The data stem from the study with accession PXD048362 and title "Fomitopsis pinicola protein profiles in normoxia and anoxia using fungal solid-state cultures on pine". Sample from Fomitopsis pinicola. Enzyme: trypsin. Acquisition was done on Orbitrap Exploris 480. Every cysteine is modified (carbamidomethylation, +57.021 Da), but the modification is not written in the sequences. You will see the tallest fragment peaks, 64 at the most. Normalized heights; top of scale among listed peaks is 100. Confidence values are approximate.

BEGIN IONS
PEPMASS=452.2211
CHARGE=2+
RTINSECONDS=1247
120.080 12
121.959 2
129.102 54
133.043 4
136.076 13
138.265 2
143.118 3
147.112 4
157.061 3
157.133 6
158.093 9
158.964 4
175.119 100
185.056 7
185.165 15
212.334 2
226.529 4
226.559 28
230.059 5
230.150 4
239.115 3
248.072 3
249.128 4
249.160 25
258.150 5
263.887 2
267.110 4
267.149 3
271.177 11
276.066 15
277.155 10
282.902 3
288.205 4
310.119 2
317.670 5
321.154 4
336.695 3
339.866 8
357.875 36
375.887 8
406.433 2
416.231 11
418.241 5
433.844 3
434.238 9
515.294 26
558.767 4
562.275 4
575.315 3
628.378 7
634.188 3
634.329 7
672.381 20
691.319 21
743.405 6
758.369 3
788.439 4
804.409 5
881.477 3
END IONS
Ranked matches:
1) CDLPTAAR 99%
Elemental formula: C36H62N12O13S
Precursor error: -0.4 ppm
Backbone bonds with an ion: 5 of 7
Measured neutral mass: 902.428 Da
Interpreted peaks: 133.043 a1, 158.093 y1-17, 175.119 y1, 248.072 a2, 258.150 y5^2, 276.066 b2, 418.241 y4, 515.294 y5, 628.378 y6, 743.405 y7